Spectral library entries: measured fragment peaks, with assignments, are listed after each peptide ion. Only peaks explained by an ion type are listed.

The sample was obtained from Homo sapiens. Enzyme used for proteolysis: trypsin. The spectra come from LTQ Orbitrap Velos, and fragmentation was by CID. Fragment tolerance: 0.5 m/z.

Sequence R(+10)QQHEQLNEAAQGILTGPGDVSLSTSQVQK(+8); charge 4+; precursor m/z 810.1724
914.6=1.000(b16(2+)) 750.7=0.841(b13(2+)) 942.8=0.835(b17(2+)) 985.4=0.745(y9)
698.4=0.530(y6) 658.5=0.476(b11(2+)) 898.4=0.463(y8 or y18(2+)) 597.4=0.374(y5)
510.3=0.373(y4) 722.4=0.368(b12(2+)) 1127.1=0.347(b21(2+)) 785.5=0.329(y7)
622.8=0.198(b10(2+))
Confidence: 99%